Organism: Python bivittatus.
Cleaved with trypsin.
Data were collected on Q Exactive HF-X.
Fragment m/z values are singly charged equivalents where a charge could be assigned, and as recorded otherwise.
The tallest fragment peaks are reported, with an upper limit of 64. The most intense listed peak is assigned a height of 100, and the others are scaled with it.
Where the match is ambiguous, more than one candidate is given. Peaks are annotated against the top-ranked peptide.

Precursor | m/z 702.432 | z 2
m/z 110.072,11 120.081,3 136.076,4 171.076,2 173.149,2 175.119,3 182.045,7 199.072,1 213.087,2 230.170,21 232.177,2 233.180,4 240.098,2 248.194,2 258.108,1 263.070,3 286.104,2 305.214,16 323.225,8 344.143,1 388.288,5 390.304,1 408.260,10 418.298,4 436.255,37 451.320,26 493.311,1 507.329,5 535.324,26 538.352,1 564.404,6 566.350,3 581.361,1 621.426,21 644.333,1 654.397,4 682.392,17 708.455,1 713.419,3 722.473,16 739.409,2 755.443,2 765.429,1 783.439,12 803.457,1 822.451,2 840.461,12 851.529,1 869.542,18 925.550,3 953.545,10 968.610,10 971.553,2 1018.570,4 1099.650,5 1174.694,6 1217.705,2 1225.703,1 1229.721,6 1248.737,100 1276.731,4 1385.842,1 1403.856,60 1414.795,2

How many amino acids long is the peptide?
Peptide length = 7 residues.

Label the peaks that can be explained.
451.32,y1 +K(+304.21)
564.40,y2 +L
621.43,y3 +G
722.47,y4 +T
869.54,y5 +F
968.61,y6 +V
436.26,b1 +(+304.21)-M
535.32,b2 +V
682.39,b3 +F
783.44,b4 +T
840.46,b5 +G
953.55,b6 +L
851.53,y5-H2O
765.43,b4-H2O
822.45,b5-H2O
408.26,a1
507.33,a2
654.40,a3
755.44,a4
925.55,a6
1403.86,prec
120.08,F immonium
305.21,intact tag

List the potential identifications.
- (+304.21)-MVFTGLK(+304.21) (very high)

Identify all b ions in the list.
b1, b2, b3, b4, b5 and b6.

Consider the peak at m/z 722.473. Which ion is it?
Peak at m/z 722.473, assigned y4: the last 4 residues (TGLK), charge 1+.

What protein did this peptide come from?
Cytochrome c (LOC103054542, A0A9F2N5D5), residues 81 to 87.